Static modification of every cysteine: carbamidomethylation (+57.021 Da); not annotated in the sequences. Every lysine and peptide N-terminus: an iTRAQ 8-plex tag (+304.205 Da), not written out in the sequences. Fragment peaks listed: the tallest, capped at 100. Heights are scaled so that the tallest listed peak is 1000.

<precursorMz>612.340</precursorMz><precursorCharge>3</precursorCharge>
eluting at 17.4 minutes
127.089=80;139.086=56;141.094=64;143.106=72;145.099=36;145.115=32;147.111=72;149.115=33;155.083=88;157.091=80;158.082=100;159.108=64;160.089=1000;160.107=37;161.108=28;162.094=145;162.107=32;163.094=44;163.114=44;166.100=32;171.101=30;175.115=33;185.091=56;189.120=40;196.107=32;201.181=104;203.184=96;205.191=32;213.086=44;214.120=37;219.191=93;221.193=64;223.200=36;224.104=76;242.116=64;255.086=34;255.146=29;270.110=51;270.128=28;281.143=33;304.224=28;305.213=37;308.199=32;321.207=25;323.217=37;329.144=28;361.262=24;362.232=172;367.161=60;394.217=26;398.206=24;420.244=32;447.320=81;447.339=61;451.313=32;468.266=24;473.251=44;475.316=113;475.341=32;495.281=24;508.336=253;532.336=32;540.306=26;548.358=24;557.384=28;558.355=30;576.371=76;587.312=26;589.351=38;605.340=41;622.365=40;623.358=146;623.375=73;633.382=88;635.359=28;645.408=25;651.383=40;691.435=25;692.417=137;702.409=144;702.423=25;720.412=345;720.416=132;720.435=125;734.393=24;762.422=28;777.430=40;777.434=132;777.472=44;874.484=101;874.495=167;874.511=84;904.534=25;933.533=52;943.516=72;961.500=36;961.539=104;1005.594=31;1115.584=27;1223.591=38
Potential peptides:
- GLTGSPGSPGPDGK - 0.99
Calculated mass: 1834.0046 Da
Backbone bonds with an ion: 12 of 13
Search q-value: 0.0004
Residues whose order the peaks leave open: P6-G7
Peak identities: 508.336: y2; 362.232: b1; 874.495: b7; 623.358: y3; 702.409: b5-18; 692.417: a5; 720.416: b5; 777.434: y5; 475.316: b2; 961.539: b8; 633.382: b4; 447.320: a2; 576.371: b3; 943.516: b8-18; 367.161: internal PGPD; 605.340: y3-18; 305.213: whole tag; 451.313: y1; 558.355: b3-18; 329.144: internal SPGS; 1115.584: b10; 548.358: a3

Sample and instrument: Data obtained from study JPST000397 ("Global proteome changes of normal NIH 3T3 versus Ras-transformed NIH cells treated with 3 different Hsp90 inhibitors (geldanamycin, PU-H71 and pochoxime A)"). The sample analysed here came from Mus musculus. The sample: material: cultured fibroblast cells; time: 24 h treatment; medium: DMEM with 10% fetal bovine serum; mixed in run: normal NIH-3T3 and Ras-transformed NIH-3T3 cells treated with vehicle (DMSO), geldanamycin, PU-H71 or pochoxime A. Protein cleavage by trypsin. Mass spectrometer: TripleTOF 5600.